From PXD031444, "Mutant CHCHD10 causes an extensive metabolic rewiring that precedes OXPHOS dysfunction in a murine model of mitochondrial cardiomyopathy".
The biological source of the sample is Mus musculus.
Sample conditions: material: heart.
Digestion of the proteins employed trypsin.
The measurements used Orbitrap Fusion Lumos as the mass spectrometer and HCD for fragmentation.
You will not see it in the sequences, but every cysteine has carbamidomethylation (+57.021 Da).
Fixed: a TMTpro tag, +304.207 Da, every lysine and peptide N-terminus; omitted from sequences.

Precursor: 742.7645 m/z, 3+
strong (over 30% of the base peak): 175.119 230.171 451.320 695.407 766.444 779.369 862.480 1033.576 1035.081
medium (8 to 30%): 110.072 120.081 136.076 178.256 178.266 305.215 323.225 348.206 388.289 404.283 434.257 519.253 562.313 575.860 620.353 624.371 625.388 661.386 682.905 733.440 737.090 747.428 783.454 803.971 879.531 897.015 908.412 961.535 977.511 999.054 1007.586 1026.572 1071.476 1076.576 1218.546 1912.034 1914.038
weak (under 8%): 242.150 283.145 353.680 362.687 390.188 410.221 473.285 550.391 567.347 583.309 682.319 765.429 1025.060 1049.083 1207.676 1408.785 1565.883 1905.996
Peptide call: EQVGKVDEIFGQLR [near certain]
Precursor error: +2.3 ppm
Matched intensity: 29%
Bonds covered: 10 of 13
Taxon: Mus musculus
Observed mass: 2225.272 Da
Residues whose order the peaks leave open: G4-K5, G11-L13
Fragment annotation:
120.081 → F immonium
175.119 → y1
305.215 → intact tag
434.257 → b1
473.285 → y4
562.313 → b2
567.347 → b5-NH3^2+
575.860 → b5^2+
620.353 → y5
625.388 → b6^2+
661.386 → b3
682.905 → b7^2+
733.440 → y6
737.090 → p-NH3^3+
747.428 → b8^2+
783.454 → y11^2+
803.971 → b9^2+
862.480 → y7
897.015 → y13^2+
961.535 → b12-NH3^2+
977.511 → y8
1076.576 → y9